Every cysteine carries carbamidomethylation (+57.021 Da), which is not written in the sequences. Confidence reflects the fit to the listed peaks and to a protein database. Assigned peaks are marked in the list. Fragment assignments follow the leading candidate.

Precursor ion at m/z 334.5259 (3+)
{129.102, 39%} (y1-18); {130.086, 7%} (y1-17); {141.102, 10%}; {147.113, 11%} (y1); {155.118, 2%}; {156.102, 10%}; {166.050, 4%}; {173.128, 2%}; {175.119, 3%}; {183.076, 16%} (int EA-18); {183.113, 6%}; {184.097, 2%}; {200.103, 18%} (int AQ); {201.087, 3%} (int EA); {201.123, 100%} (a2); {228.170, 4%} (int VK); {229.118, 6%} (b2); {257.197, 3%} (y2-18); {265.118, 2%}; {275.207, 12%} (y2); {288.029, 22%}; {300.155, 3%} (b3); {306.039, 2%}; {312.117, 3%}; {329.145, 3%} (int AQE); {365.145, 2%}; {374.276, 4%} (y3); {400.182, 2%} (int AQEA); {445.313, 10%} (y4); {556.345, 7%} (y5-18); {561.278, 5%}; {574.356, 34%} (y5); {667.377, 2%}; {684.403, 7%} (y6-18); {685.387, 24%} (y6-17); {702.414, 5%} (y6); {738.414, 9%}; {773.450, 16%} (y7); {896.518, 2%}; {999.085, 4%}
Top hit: DIAQEAVKK (0.99)
Precursor mass error: +0.6 ppm
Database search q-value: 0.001
Precursor neutral mass: 1000.556 Da

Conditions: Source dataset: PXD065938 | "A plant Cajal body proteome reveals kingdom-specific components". In terms of species, the sample is from Nicotiana benthamiana. Sample conditions: material: leaf; extract: streptavidin-enriched biotinylated proteins; treatment: biotin labelling; method: Q Exactive HF, top7; pooled peak list. Proteolysis: trypsin. Note that fragments of known charge are reported as if singly charged.